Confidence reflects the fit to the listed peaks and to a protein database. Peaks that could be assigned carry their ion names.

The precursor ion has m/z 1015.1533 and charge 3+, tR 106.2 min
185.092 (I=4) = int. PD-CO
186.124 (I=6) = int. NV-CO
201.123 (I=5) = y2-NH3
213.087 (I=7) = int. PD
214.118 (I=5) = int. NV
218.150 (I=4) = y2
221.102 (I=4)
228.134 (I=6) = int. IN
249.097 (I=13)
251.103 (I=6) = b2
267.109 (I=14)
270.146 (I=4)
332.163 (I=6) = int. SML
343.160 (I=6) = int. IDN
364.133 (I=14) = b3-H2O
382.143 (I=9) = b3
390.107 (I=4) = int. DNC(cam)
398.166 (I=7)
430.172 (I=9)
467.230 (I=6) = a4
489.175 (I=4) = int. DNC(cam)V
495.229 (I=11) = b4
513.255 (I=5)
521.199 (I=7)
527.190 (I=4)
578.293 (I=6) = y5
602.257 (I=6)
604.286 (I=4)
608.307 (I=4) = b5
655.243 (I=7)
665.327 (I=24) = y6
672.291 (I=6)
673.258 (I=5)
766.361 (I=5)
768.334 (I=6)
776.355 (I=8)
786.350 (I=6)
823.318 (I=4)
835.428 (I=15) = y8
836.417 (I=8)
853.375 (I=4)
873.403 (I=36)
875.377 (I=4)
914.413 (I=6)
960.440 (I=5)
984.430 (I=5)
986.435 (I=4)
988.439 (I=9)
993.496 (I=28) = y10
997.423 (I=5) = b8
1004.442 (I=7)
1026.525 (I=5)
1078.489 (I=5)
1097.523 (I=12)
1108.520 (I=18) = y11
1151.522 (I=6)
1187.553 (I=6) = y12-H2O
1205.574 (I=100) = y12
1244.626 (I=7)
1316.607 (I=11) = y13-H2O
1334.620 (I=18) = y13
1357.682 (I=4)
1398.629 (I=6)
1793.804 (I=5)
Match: YSMLIDNC(cam)VISSINVEPDGTGLSC(cam)SLAK, probable, 90%
PTMs: carbamidomethylation on C8 and carbamidomethylation on C24
Formula: C128H211N33O46S3
Matched intensity: 56%
Bond coverage: 13 of 27
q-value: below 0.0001
Order not fixed by the main ion series: Y1-S2, D6-C8, V9-V15, G19-T20, G21-L22, C24-L26, A27-K28

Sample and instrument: The study traces how sperm conjugation evolved across arthropods and uses comparative proteomics of spermatostyles (sperm conjugate structures) from true bugs to test for molecular convergence with beetles. Spermatostyles pooled from several males were prepared in two replicate samples per species, each split into four gel slices. Sample details: organism: Cuerna striata; material: spermatostyles (pooled from several males); extract: SDS-PAGE gel slice, in-gel tryptic digest; fraction: gel slice 4. Peptides were generated by digestion with trypsin. Spectra were acquired on Orbitrap Fusion Lumos.